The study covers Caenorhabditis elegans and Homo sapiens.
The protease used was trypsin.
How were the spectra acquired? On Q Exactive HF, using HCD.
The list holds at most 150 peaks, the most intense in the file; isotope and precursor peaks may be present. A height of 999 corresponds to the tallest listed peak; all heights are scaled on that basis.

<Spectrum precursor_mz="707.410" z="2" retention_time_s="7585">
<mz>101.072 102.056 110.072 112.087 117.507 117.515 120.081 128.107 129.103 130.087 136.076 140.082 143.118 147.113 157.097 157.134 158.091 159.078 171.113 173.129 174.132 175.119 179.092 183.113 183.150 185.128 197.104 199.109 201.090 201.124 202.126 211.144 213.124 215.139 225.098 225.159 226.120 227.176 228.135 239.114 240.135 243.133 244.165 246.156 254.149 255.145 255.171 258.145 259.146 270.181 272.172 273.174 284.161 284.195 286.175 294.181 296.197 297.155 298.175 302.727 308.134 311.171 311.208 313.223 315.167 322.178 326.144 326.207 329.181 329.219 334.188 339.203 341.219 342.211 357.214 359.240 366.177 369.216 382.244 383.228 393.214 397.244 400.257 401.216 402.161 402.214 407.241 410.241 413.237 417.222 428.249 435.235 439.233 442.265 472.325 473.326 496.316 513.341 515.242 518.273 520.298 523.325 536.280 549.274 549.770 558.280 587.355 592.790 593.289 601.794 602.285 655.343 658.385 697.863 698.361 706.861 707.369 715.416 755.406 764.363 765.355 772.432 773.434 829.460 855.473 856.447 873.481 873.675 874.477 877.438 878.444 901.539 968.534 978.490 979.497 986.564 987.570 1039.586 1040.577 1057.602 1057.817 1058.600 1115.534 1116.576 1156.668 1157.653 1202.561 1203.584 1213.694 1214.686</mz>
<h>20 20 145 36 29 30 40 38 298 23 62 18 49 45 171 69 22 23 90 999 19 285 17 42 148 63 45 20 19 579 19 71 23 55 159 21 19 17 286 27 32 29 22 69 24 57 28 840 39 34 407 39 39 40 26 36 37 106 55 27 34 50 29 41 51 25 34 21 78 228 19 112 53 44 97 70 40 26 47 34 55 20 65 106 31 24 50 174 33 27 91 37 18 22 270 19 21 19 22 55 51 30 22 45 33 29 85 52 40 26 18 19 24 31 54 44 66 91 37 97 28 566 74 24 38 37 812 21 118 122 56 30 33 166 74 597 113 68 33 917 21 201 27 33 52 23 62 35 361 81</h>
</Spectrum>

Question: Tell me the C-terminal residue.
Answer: Arginine (R)

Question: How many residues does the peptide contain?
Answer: 14 residues.

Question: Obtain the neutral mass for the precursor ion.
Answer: It is 1412.805 Da, since (m/z − 1.00728) × 2 gives that value.

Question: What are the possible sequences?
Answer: SIGVALTGQDILAR (confident, 99%)

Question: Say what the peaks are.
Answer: 101.07 -> Imm-Q, 112.09 -> Imm-R-NH3, 129.10 -> internal-GV-CO, 143.12 -> internal-IG-CO, 157.10 -> internal-GV, 157.13 -> internal-AL-CO, 158.09 -> y(1)-NH3, 159.08 -> internal-TG, 171.11 -> internal-IG, 173.13 -> a(2), 174.13 -> a(2) M+1, 175.12 -> y(1), 183.11 -> b(2)-H2O, 185.13 -> internal-AL, 201.12 -> b(2), 202.13 -> b(2) M+1, 215.14 -> internal-LT, 227.18 -> internal-IL, 228.14 -> internal-GVA, 240.14 -> b(3)-H2O, 246.16 -> y(2), 258.15 -> b(3), 259.15 -> b(3) M+1, 270.18 -> internal-IGV, 284.20 -> internal-VAL, 286.18 -> internal-ALT, 329.22 -> a(4), 339.20 -> b(4)-H2O, 341.22 -> internal-IGVA, 342.21 -> y(3)-NH3, 357.21 -> b(4), 359.24 -> y(3), 400.26 -> a(5), 402.16 -> internal-TGQD, 410.24 -> b(5)-H2O, 413.24 -> internal-DILA, 428.25 -> b(5), 472.33 -> y(4), 473.33 -> y(4) M+1, 520.30 -> y(10)-H2O^2, 523.33 -> b(6)-H2O, 587.36 -> y(5), 715.42 -> y(6), 755.41 -> y(7)-NH3, 772.43 -> y(7), 773.43 -> y(7) M+1, 855.47 -> y(8)-H2O, 856.45 -> y(8)-NH3, 873.48 -> y(8), 874.48 -> y(8) M+1, 986.56 -> y(9), 987.57 -> y(9) M+1, 1039.59 -> y(10)-H2O, 1057.60 -> y(10), 1058.60 -> y(10) M+1, 1156.67 -> y(11), 1213.69 -> y(12)

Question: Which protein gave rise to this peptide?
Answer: ATP-dependent RNA helicase cgh-1 (cgh-1, Q95YF3, Caenorhabditis elegans), residues 73 to 86.

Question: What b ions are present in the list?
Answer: b2, b3, b4 and b5.

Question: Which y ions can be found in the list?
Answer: y1, y2, y3, y4, y5, y6, y7, y8, y9, y10, y11 and y12.

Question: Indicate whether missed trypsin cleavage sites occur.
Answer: No site was missed.